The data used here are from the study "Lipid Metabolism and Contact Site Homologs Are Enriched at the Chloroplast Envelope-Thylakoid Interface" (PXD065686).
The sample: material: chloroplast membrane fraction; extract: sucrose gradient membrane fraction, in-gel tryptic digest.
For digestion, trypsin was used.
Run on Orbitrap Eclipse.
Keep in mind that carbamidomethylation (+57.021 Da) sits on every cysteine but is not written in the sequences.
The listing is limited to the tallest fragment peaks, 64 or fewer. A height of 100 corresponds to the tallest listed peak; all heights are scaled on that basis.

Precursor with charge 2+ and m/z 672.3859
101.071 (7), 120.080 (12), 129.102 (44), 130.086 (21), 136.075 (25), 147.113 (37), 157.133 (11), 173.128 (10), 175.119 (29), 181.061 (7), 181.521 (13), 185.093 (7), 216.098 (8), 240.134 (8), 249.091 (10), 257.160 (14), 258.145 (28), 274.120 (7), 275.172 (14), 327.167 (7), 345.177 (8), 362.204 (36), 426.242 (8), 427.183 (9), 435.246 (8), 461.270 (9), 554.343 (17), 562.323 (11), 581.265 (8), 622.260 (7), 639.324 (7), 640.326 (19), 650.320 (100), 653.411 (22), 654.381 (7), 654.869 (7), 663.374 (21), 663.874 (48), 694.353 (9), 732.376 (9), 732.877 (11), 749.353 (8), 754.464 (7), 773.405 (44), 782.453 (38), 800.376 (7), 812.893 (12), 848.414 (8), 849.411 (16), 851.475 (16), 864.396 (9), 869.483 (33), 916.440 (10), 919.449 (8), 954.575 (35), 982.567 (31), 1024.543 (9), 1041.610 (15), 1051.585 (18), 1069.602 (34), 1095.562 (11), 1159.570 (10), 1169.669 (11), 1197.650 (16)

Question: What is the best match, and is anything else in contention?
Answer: RINGLVESLSQK
Estimated probability: 99%

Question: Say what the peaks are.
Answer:
* 101.071 = immonium Q
* 129.102 = y1-H2O
* 130.086 = y1-NH3
* 147.113 = y1
* 216.098 = internal SQ
* 257.160 = y2-H2O
* 258.145 = y2-NH3
* 275.172 = y2
* 345.177 = y3-NH3
* 362.204 = y3
* 426.242 = b8-H2O 2+
* 435.246 = b8 2+
* 554.343 = b5
* 562.323 = y5
* 653.411 = b6
* 663.374 = p-H2O 2+
* 663.874 = p-NH3 2+
* 773.405 = y7-NH3
* 782.453 = b7
* 851.475 = b8-H2O
* 869.483 = b8
* 954.575 = a9
* 982.567 = b9
* 1041.610 = a10
* 1051.585 = b10-H2O
* 1069.602 = b10
* 1169.669 = a11
* 1197.650 = b11